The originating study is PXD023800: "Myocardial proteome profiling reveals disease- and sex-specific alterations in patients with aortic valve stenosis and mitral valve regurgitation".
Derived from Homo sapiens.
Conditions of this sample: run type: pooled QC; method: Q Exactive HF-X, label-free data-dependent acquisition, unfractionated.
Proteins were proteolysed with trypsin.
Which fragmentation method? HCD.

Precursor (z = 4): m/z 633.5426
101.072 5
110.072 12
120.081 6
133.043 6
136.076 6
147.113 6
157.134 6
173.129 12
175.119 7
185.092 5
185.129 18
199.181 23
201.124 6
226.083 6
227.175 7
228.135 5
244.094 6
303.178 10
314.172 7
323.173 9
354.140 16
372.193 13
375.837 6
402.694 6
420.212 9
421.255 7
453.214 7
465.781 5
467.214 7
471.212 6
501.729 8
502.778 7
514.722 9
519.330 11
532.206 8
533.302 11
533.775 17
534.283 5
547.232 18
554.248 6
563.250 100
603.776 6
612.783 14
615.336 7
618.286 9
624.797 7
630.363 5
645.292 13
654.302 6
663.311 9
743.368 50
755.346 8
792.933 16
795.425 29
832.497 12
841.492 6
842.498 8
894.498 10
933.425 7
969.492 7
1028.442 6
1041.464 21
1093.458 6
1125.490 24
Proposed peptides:
#1 LLHGHMDEC(+57.02)LTVPSGEHGEEQR (near certain)
Calculated monoisotopic mass: 2530.1329 Da
Precursor error: +3.3 ppm
Protein: Ryanodine receptor 2 (RYR2, Q92736)
Taxon: Homo sapiens
Neutral mass: 2530.141 Da
Order not shown by the fragments: H3-G4, H5-D7, G15-E16, G18-E20
Annotated peaks:
immonium Q: 101.072
immonium H: 110.072
immonium C(cam): 133.043
int TV-28: 173.129
y1: 175.119
int PS: 185.092
a2: 199.181
int TV: 201.124
b2: 227.175
y2: 303.178
y10^3: 375.837
b7^2: 402.694
b4: 421.255
b8^2: 467.214
y8^2: 471.212
y9^2: 514.722
b9^2: 547.232
y10-18^2: 554.248
y10^2: 563.250
b10^2: 603.776
y11^2: 612.783
y5: 618.286
b11-18^2: 645.292
b11^2: 654.302
y12^2: 663.311
y6: 755.346
b8: 933.425
y9: 1028.442
b19-18^2: 1041.464
b9: 1093.458
y10: 1125.490